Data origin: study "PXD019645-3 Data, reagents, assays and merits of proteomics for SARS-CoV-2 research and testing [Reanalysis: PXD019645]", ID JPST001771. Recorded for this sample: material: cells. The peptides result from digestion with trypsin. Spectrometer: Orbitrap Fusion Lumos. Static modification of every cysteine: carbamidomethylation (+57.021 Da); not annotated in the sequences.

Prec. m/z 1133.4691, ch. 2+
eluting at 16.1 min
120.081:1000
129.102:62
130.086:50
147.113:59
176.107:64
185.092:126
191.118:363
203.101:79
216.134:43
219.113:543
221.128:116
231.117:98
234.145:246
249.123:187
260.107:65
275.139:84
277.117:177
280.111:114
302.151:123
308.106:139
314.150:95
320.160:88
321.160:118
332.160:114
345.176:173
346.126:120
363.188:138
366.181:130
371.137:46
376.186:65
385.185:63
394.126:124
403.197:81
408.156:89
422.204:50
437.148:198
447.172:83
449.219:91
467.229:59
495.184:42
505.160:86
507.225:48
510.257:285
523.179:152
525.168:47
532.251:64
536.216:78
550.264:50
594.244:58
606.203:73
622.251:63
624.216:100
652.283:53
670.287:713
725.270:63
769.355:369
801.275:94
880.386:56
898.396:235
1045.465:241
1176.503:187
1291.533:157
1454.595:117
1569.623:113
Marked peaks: F immonium = 120.081, y5 = 670.287, b2 = 219.113, y6 = 769.355, a2 = 191.118, y4 = 510.257, y2 = 234.145, y8 = 1045.465, y7 = 898.396, int. CFE = 437.148, int. FT = 249.123, y9 = 1176.503, int. FE = 277.117, y3-H2O = 345.176, y10 = 1291.533, int. CF = 308.106, y3 = 363.188, b3 = 366.181, int. TT-H2O = 185.092, int. DYD = 394.126, int. AFT-H2O = 302.151, int. TED = 346.126, y11 = 1454.595, int. FT-CO = 221.128, int. CF-CO = 280.111, y12 = 1569.623, b4-H2O = 449.219, int. MFE = 408.156, int. AFT = 320.160, int. TTED = 447.172, int. TT = 203.101, int. FEVC = 536.216, int. VC = 260.107, int. FEV = 376.186, y1-H2O = 129.102, b4 = 467.229, y1 = 147.113, y7-H2O = 880.386, y1-NH3 = 130.086, b5-H2O = 550.264, int. MFEV = 507.225, int. DYDM = 525.168, y2-H2O = 216.134
Best hit: FAFTTEDYDMFEVCFESK - confident
Modifications: only the fixed ones
Theoretical neutral mass: 2264.9282 Da
Matched intensity: 82%
Backbone bonds with an ion: 15 of 17
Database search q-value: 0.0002
Stretches of unproven order: F1-A2, T5-E6